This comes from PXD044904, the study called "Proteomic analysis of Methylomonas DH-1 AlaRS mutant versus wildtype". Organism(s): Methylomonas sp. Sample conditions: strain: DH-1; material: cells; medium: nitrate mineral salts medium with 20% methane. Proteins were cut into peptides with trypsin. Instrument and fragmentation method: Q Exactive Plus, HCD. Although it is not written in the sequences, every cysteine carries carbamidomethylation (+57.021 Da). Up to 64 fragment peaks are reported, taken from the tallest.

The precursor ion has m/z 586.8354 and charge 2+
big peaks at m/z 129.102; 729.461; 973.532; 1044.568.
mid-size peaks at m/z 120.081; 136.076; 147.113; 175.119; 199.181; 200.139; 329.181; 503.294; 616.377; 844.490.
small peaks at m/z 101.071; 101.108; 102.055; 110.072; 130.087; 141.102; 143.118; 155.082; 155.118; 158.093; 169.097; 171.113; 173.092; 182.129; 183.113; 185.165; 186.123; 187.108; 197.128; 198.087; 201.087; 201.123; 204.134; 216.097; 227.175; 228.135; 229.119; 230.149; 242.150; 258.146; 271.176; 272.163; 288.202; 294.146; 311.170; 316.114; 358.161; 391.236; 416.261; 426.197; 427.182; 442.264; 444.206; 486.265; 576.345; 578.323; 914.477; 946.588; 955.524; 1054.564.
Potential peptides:
1. KAEDLLSQLR (prob. 99%)
Mods: none | Chemical formula: C50H89N15O17 | Monoisotopic mass: 1171.6561 Da | Intensity explained: 62% | Backbone bonds with an ion: 9 of 9 | From protein: Recombination-associated protein RdgC (rdgC, A0A177N9N7) | Protein positions: 145-154 | Observed mass: 1171.656 Da | Order taken from the database: none
Annotation:
101.071: imm(Q)
101.108: a1
102.055: imm(E)
158.093: y1-NH3
173.092: internal AE-CO
175.119: y1
182.129: b2-H2O
183.113: b2-NH3
198.087: internal SQ-H2O
199.181: internal LL-CO
200.139: b2
201.087: internal AE
201.123: internal LS
216.097: internal SQ
227.175: internal LL
229.119: internal DL
242.150: internal QL
271.176: y2-NH3
288.202: y2
311.170: b3-H2O
316.114: internal AED
329.181: b3
358.161: internal EDL
416.261: y3
426.197: b4-H2O
427.182: b4-NH3
442.264: internal LLSQ
444.206: b4
486.265: y4-NH3
503.294: y4
578.323: precursor-NH3^2
616.377: y5
729.461: y6
844.490: y7
955.524: y8-H2O
973.532: y8
1044.568: y9